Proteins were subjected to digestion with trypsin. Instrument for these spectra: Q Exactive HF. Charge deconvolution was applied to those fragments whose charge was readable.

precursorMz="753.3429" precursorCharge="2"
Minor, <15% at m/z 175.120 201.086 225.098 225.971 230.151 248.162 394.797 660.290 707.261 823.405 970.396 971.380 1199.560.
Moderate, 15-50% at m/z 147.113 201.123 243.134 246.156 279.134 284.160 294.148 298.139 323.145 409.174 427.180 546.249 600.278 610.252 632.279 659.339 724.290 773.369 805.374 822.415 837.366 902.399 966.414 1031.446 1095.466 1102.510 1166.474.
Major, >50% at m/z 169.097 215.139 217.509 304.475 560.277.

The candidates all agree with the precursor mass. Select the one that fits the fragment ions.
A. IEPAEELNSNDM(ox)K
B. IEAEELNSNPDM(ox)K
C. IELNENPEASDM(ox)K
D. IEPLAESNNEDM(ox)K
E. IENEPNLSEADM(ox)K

Selected: A, IEPAEELNSNDM(ox)K. b and y ions that find a matching peak: 10 for A, 5 for B, 5 for C, 5 for D and 5 for E.

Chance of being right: 99%
Interpreted peaks: a2 = 215.14, b2 = 243.13, y6 = 724.29, internal-EPAE = 427.18, y7 = 837.37, internal-EPA = 298.14, y2 = 294.15, y11^2 = 632.28, y9 = 1095.47, y5 = 610.25, y1 = 147.11, y5-CH4SO = 546.25, y8 = 966.41, y11-CH4SO^2 = 600.28, y3 = 409.17, y6-NH3 = 707.26, y2-CH4SO = 230.15, y11-CH4SO = 1199.56, y6-CH4SO = 660.29